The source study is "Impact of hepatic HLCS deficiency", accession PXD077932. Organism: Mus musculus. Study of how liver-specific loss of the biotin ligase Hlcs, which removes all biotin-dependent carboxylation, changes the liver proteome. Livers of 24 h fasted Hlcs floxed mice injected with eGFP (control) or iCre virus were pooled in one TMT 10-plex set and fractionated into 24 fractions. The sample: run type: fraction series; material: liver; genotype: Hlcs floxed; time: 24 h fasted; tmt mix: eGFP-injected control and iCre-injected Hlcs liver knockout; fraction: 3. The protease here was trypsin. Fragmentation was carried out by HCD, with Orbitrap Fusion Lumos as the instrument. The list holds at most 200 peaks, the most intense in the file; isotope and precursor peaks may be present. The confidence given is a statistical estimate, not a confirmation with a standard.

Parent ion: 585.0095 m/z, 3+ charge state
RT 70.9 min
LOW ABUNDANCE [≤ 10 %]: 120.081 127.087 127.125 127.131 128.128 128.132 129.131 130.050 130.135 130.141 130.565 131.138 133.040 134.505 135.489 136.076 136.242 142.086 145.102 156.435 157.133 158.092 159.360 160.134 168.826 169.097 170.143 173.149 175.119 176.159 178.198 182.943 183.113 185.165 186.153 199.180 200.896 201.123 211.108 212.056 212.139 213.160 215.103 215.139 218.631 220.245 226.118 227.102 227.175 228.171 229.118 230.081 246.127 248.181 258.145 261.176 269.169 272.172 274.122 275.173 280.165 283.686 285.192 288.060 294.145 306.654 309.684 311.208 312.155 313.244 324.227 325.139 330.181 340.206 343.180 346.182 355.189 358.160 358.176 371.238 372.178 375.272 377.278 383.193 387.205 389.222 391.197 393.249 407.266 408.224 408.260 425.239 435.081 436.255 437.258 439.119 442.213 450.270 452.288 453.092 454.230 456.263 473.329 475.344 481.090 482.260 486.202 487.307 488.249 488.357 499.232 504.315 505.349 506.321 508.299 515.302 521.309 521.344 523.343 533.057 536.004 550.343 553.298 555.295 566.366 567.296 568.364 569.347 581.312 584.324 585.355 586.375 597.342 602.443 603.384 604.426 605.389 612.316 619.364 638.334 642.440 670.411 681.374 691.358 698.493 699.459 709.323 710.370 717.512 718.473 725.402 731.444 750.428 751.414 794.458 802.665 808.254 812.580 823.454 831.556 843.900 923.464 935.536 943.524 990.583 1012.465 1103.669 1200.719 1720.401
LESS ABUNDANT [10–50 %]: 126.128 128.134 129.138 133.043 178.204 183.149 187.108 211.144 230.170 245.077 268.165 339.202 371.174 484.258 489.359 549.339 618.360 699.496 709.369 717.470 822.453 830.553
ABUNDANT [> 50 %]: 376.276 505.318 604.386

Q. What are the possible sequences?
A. {"DVPLGAPLC[+57.0215]IIVEK[+229.1629]": 0.99}

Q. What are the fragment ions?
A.
y(1): 376.276
y(2): 505.318
y(3): 604.386
y(4): 717.470
y(5): 830.553
y(6): 990.583
y(7): 1103.669
y(8): 1200.719
b(2): 215.103
b(3): 312.155
b(4): 425.239
b(5): 482.260
b(6): 553.298
b(9): 923.464
y(2)-18: 487.307
y(3)-18: 586.375
y(4)-18: 699.459
y(5)-17^2: 407.266
b(3)-18: 294.145
a(2): 187.108
internal AP: 169.097
internal PL-28: 183.149
internal IV-28: 185.165
internal II-28: 199.180
internal VE-28: 201.123
internal VE-18: 211.108
internal PL: 211.144
internal IV: 213.160
internal GAP: 226.118
internal II: 227.175
internal VE: 229.118
internal LC[+57.0215]-28: 246.127
internal PLG: 268.165
internal LC[+57.0215]: 274.122
internal PLGA: 339.202
internal PLC[+57.0215]: 371.174
internal LC[+57.0215]I: 387.205
internal PLGAP: 436.255
internal APLC[+57.0215]: 442.213
internal PLC[+57.0215]I: 484.258
internal PLGAPL: 549.339
internal PLC[+57.0215]II: 597.342
imm. C(cam): 133.043
whole tag: 230.170
reporter: 126.128
reporter: 127.125
reporter: 127.131
reporter: 128.128
reporter: 128.132
reporter: 128.134
reporter: 129.131
reporter: 129.138
reporter: 130.135
reporter: 130.141
reporter: 131.138
internal PLG iso1: 269.169
internal PLGA iso1: 340.206
internal PLC[+57.0215] iso1: 372.178
y(1) iso1: 377.278
internal PLGAP iso1: 437.258
y(2) iso1: 506.321
internal PLGAPL iso1: 550.343
y(3) iso1: 605.389
y(4) iso1: 718.473
y(5) iso1: 831.556

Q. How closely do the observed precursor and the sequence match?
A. Error +0.5 ppm vs. calculated m/z 585.0092.

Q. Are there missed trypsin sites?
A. Missed sites: 0.